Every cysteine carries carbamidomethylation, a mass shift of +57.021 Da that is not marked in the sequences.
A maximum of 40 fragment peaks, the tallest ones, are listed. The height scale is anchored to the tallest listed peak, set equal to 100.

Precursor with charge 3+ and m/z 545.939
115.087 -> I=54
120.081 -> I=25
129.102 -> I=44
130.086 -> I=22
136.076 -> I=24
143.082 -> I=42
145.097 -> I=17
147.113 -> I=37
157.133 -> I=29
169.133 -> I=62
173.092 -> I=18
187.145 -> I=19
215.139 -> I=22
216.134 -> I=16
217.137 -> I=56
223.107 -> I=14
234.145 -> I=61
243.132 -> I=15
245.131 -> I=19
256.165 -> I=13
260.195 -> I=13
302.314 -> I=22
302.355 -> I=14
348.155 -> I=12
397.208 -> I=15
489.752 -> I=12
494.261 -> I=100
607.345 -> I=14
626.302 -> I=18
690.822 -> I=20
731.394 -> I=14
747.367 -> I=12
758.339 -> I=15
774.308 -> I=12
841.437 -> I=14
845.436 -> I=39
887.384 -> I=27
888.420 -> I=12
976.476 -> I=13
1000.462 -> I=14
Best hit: AAIEGSEHAYIPYSK
ID confidence: 99%
Calculated monoisotopic mass: 1634.7940 Da
Backbone bonds with an ion: 10 of 14
Observed mass: 1634.795 Da
Order not fixed by the main ion series: G5-E7, A9-Y10
Peak annotations: 147.113: y1, 234.145: y2, 397.208: y3, 494.261: y4, 607.345: y5, 841.437: y7, 489.752: y8(2+), 626.302: y11(2+), 690.822: y12(2+), 747.367: y13(2+), 143.082: b2, 256.165: b3, 129.102: y1-H2O, 130.086: y1-NH3, 216.134: y2-H2O, 115.087: a2, 215.139: internal IE-CO, 243.132: internal IE, 348.155: internal PYS, 136.076: Y immonium

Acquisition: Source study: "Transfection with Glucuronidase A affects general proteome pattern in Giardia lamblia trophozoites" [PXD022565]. The sample was taken from Giardia duodenalis assemblage B. Peptides were generated by digestion with trypsin. The spectra come from Q Exactive HF, and fragmentation was by HCD.